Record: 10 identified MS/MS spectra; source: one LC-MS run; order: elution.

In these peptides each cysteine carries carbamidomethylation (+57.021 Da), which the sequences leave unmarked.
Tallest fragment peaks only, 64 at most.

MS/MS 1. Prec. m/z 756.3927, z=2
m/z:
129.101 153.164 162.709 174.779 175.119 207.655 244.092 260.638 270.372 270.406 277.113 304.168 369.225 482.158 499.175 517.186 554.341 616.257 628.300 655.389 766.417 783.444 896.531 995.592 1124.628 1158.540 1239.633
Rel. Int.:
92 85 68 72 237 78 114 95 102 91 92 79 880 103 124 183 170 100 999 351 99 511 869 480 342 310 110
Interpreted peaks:
| m/z | ion |
|---|---|
| 175.119 | y1 |
| 369.225 | y3 |
| 554.341 | y5 |
| 655.389 | y6 |
| 783.444 | y7 |
| 896.531 | y8 |
| 995.592 | y9 |
| 517.186 | b5 |
| 616.257 | b6 |
| 766.417 | y7-NH3 |
| 499.175 | b5-H2O |
| 244.092 | DQ internal |
Peptide candidates:
- GSDQEVIQTGKPPR	0.99
Formula: C63H106N20O23
Error: -2.1 ppm
Order not fixed by the main ion series: G1-E5, G10-K11

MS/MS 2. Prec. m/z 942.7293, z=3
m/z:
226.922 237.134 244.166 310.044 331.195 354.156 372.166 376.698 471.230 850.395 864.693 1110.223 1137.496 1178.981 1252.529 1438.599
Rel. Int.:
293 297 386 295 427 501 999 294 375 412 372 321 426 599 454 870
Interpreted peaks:
| m/z | ion |
|---|---|
| 244.166 | y2 |
| 331.195 | y3 |
| 850.395 | y7 |
| 1137.496 | y10 |
| 1252.529 | y11 |
| 1438.599 | y13 |
| 864.693 | y23^3 |
| 372.166 | b3 |
| 471.230 | b4 |
| 354.156 | b3-H2O |
| 237.134 | HV internal |
Peptide candidates:
- FSHVDSPNSECKGEDATDDQFESPK	0.90
Formula: C117H172N32O48S
Error: -2.2 ppm
Order not fixed by the main ion series: F1-S2, D5-K12, G13-E14, A16-D18, D19-E22, P24-K25

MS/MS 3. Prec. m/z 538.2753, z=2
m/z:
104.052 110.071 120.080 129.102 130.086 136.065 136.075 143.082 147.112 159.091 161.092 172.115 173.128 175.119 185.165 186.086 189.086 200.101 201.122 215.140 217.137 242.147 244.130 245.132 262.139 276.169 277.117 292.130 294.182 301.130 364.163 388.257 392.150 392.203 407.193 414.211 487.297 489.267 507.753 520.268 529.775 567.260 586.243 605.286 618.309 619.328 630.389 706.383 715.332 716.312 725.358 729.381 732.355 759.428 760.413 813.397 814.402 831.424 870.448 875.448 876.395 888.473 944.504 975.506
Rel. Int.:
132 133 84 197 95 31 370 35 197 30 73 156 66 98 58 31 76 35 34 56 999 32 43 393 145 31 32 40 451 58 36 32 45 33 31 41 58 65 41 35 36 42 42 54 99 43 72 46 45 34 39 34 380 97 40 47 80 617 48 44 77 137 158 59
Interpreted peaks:
| m/z | ion |
|---|---|
| 147.112 | y1 |
| 489.267 | y4 |
| 618.309 | y5 |
| 732.355 | y6 |
| 831.424 | y7 |
| 944.504 | y8 |
| 245.132 | b2 |
| 129.102 | y1-H2O |
| 130.086 | y1-NH3 |
| 715.332 | y6-NH3 |
| 814.402 | y7-NH3 |
| 217.137 | a2 |
| 104.052 | immonium M |
Peptide candidates:
- MLVNENEVK	0.99
Formula: C45H78N12O16S
Error: -1.8 ppm
Order not fixed by the main ion series: N6-V8

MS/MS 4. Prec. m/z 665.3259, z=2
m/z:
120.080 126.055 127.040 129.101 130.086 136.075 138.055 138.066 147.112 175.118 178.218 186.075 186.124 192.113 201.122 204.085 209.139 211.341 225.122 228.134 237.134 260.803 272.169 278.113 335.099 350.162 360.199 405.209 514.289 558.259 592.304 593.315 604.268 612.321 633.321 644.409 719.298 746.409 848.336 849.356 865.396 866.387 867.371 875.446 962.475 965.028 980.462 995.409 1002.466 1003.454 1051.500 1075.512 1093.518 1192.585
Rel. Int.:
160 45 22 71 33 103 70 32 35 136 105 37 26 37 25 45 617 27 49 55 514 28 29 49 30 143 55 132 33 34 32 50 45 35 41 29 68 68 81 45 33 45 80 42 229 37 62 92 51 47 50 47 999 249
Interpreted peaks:
| m/z | ion |
|---|---|
| 175.118 | y1 |
| 405.209 | y3 |
| 633.321 | y5 |
| 746.409 | y6 |
| 875.446 | y7 |
| 962.475 | y8 |
| 1093.518 | y9 |
| 1192.585 | y10 |
| 237.134 | b2 |
| 1075.512 | y9-H2O |
| 350.162 | b3-H2O |
| 209.139 | a2 |
Peptide candidates:
- HVMSELLDTER	0.99
Formula: C55H92N16O20S
Error: -1.7 ppm
Order not fixed by the main ion series: L7-D8, T9-E10

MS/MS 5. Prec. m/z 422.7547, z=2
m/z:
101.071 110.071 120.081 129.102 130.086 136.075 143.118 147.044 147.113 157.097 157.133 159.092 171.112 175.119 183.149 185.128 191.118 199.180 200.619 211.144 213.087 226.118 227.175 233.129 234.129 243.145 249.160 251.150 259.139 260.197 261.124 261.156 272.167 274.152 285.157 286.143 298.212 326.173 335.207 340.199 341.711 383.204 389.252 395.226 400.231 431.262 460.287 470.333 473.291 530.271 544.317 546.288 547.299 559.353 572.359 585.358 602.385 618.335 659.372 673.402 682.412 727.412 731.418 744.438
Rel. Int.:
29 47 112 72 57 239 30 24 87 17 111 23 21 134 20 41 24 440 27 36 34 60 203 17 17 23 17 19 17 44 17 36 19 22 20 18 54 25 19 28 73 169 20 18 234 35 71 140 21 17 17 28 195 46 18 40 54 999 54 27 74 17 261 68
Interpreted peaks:
| m/z | ion |
|---|---|
| 175.119 | y1 |
| 400.231 | y3 |
| 547.299 | y4 |
| 274.152 | y4^2 |
| 618.335 | y5 |
| 731.418 | y6 |
| 227.175 | b2 |
| 298.212 | b3 |
| 383.204 | y3-NH3 |
| 530.271 | y4-NH3 |
| 199.180 | a2 |
| 157.133 | LA-CO internal |
| 185.128 | LA internal |
| 226.118 | PQ internal |
| 101.071 | immonium Q |
| 120.081 | immonium F |
Peptide candidates:
- ILAFPQR	0.99
Formula: C40H65N11O9
Error: -2.2 ppm
Order not fixed by the main ion series: P5-Q6

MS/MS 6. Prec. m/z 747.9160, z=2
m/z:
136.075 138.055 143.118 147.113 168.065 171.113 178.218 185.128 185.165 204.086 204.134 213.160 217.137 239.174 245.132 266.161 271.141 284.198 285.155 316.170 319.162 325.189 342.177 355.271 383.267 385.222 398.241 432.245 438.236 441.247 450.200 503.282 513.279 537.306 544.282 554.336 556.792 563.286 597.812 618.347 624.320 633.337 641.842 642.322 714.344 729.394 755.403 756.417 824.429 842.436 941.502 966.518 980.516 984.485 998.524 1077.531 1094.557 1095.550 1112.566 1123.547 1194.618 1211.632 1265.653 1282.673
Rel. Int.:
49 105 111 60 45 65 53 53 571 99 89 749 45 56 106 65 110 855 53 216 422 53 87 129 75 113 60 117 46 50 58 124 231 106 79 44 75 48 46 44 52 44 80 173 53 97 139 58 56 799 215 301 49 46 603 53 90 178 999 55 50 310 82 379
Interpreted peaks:
| m/z | ion |
|---|---|
| 147.113 | y1 |
| 385.222 | y3 |
| 513.279 | y5 |
| 642.322 | y6 |
| 755.403 | y7 |
| 842.436 | y8 |
| 941.502 | y9 |
| 998.524 | y10 |
| 1112.566 | y11 |
| 556.792 | y11^2 |
| 1211.632 | y12 |
| 1282.673 | y13 |
| 641.842 | y13^2 |
| 213.160 | b2 |
| 284.198 | b3 |
| 383.267 | b4 |
| 554.336 | b6 |
| 266.161 | y2-H2O |
| 624.320 | y6-H2O |
| 824.429 | y8-H2O |
| 980.516 | y10-H2O |
| 1094.557 | y11-H2O |
| 1095.550 | y11-NH3 |
| 597.812 | y12-NH3^2 |
| 1265.653 | y13-NH3 |
| 633.337 | y13-NH3^2 |
| 537.306 | b6-NH3 |
| 1194.618 | b13-NH3 |
| 185.165 | a2 |
| 355.271 | a4 |
| 143.118 | AV-CO internal |
| 171.113 | AV internal |
| 185.128 | LA internal |
| 271.141 | VNG internal |
| 285.155 | AVN internal |
| 342.177 | AVNG internal |
| 398.241 | LAVN internal |
Peptide candidates:
- VLAVNGVSLEGATHK	0.99
Formula: C65H111N19O21
Error: -1.8 ppm
Order not fixed by the main ion series: V1-L2, G11-A12, T13-H14

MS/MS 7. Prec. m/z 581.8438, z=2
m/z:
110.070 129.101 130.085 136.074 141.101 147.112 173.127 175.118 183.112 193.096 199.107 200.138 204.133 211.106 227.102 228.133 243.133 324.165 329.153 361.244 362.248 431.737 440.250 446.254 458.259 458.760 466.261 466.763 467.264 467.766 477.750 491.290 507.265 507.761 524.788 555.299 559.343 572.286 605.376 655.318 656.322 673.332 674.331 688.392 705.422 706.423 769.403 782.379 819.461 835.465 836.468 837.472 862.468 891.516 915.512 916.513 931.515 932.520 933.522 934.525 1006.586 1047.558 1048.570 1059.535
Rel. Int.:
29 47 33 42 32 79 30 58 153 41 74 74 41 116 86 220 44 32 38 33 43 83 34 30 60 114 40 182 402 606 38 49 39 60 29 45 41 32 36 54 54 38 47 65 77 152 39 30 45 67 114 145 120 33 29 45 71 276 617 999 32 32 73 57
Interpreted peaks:
| m/z | ion |
|---|---|
| 175.118 | y1 |
| 555.299 | y4 |
| 440.250 | y7^2 |
| 891.516 | b8 |
| 862.468 | y7-NH3 |
| 431.737 | y7-NH3^2 |
Peptide candidates:
- LGLPARPWPR	0.90
Formula: C55H87N17O11
Error: -3.5 ppm
Order not fixed by the main ion series: L1-L3, P4-R6, P7-W8

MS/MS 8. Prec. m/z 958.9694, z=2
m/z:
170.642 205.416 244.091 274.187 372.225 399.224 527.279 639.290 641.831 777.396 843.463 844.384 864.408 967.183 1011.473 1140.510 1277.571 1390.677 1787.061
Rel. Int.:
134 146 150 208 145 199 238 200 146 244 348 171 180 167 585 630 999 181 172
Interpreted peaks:
| m/z | ion |
|---|---|
| 274.187 | y2 |
| 864.408 | y8 |
| 1011.473 | y9 |
| 1140.510 | y10 |
| 1277.571 | y11 |
| 639.290 | y11^2 |
| 1390.677 | y12 |
| 527.279 | b5 |
| 844.384 | y15-NH3^2 |
| 244.091 | QD internal |
Peptide candidates:
- VLQDAIHEFSGTSEEVR	0.90
Formula: C82H129N23O30
Error: -1.7 ppm
Order not fixed by the main ion series: V1-A5, S10-E15, V16-R17

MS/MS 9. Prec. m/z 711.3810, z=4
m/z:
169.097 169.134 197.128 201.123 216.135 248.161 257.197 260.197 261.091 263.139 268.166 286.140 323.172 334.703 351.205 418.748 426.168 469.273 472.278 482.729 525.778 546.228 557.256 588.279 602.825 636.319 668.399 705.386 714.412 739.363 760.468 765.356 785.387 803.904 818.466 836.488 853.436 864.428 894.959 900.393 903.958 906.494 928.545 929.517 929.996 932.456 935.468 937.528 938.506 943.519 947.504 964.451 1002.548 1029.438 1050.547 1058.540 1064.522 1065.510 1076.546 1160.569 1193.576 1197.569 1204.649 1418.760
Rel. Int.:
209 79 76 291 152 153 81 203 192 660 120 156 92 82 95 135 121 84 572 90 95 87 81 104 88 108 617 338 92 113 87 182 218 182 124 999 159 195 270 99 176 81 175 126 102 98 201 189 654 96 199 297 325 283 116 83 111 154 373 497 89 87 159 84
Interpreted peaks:
| m/z | ion |
|---|---|
| 260.197 | y2 |
| 472.278 | y4 |
| 668.399 | y6 |
| 334.703 | y6^2 |
| 836.488 | y8 |
| 418.748 | y8^2 |
| 937.528 | y9 |
| 469.273 | y9^2 |
| 900.393 | b8 |
| 1029.438 | b9 |
| 803.904 | b15^2 |
| 853.436 | b16^2 |
| 903.958 | b17^2 |
| 894.959 | b17-H2O^2 |
| 268.166 | PAV internal |
Peptide candidates:
- AESKPEEEEPAKLPAVTVTPAPVPDIK	0.90
Formula: C127H208N30O43
Error: -2.2 ppm
Order not fixed by the main ion series: A1-E8, P10-A15, P20-A21, P22-V23, P24-D25, I26-K27

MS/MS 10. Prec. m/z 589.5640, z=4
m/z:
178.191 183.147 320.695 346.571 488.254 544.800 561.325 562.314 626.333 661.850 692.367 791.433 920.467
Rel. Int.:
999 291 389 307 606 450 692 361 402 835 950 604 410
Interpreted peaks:
| m/z | ion |
|---|---|
| 561.325 | y5 |
| 692.367 | y6 |
| 791.433 | y7 |
| 920.467 | y8 |
| 488.254 | b9^2 |
| 544.800 | b10^2 |
| 626.333 | b11^2 |
| 661.850 | b12^2 |
Peptide candidates:
- VNDKNPHVALYALEVMESVVK	0.90
Formula: C105H171N27O32S
Error: -1.5 ppm
Order not fixed by the main ion series: V1-A9, E17-K21

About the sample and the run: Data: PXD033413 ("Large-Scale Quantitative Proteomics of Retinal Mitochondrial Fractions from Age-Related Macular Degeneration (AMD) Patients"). The sample analysed here came from Homo sapiens. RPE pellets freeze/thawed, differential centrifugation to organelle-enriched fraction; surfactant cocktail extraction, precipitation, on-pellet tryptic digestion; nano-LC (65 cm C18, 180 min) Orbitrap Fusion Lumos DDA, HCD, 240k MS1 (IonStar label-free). Experimental condition: material: retinal pigment epithelium, organelle-enriched fraction; clinical group: no AMD (Minnesota Grading System stage 1). The protein sample was treated with trypsin for digestion. The data come from Orbitrap Fusion Lumos.